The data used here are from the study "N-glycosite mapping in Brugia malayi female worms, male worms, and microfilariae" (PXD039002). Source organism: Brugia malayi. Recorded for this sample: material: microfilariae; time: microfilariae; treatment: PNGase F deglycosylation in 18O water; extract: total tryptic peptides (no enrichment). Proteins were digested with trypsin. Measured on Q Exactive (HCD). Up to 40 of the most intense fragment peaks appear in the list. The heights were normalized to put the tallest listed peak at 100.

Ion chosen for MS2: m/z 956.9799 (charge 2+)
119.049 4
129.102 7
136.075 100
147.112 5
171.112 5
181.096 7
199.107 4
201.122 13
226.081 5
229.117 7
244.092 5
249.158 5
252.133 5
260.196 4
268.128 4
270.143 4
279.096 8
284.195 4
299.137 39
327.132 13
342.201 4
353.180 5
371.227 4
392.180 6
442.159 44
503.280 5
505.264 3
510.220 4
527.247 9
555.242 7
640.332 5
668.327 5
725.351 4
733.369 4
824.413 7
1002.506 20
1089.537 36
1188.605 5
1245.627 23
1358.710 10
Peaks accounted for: y1+ +K (147.112); y2+ +L (260.196); y4+ +NE (503.280); y6+ +TE (733.369); y9+ +PTA (1002.506); y10+ +S (1089.537); y11+ +V (1188.605); y12+ +G (1245.627); y13+ +L (1358.710); b2+ +YY (327.132); b3+ +D (442.159); b4+ +I (555.242); b5+ +L (668.327); b6+ +G (725.351); b7+ +V (824.413); y1-H2O+ (129.102); y3-H2O+ (371.227); a2+ (299.137); a4+ (527.247); a5+ (640.332); internal-LG (171.112); internal-PT-H2O (181.096); internal-PT (199.107); internal-DI-CO (201.122); internal-EN-H2O (226.081); internal-DI (229.117); internal-EN (244.092); internal-PTA-H2O (252.133); internal-PTA (270.143); internal-YD (279.096); internal-ILG (284.195); internal-DIL (342.201); internal-YDI (392.180); internal-YDIL (505.264); Imm-Y (136.075)
Proposed sequence: YYDILGVSPTATENELK
P(correct): 0.99
Theoretical neutral mass: 1911.9466 Da
Error: -0.7 ppm
Matched intensity: 95%
Bond coverage: 11 of 16
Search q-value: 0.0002
Source protein: BMA-DNJ-12 (bma-dnj-12, A0A0K0JCH0)
Location: 7-23
Organism: Brugia malayi
Measured neutral mass: 1911.945 Da
Residues whose order the peaks leave open: P9-A11, T12-E13, N14-E15